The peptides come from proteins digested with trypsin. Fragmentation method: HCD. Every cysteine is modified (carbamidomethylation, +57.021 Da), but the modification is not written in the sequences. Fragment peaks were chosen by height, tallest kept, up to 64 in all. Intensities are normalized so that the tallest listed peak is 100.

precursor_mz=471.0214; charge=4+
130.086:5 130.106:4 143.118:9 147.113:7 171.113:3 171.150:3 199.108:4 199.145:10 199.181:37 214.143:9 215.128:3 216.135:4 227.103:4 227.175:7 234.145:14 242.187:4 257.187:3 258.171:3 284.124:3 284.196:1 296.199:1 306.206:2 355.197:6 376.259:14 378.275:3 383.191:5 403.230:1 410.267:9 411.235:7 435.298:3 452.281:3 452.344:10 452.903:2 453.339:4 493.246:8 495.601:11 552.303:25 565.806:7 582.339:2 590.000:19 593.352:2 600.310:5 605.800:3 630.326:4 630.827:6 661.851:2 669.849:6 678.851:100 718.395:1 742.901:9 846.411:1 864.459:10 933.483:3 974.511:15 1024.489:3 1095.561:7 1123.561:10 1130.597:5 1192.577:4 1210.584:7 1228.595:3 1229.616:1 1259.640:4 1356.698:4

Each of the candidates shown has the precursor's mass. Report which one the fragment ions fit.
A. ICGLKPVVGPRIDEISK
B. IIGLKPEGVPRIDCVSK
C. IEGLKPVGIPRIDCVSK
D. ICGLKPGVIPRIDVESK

B; IIGLKPEGVPRIDCVSK. b and y ions that find a matching peak: 3 for A, 17 for B, 5 for C and 3 for D.

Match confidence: near certain, 99%
What each peak is: 130.086 y(1)-NH3, 143.118 int(IG-CO), 147.113 y(1), 171.113 int(IG), 199.108 int(PE-CO), 199.181 a(2), 216.135 y(2)-H2O, 227.103 int(PE), 227.175 b(2), 234.145 y(2), 242.187 int(LK), 284.124 int(PEG), 284.196 b(3), 355.197 int(KPE), 383.191 int(PEGV), 452.903 y(12)+++, 493.246 y(4), 495.601 y(13)+++, 552.303 y(15)+++, 565.806 y(10)++, 590.000 y(16)+++, 630.326 y(11)++, 630.827 y(11)++ isotope, 669.849 y(12)-H2O++, 678.851 y(12)++, 742.901 y(13)++, 974.511 y(8), 1130.597 y(10), 1259.640 y(11), 1356.698 y(12)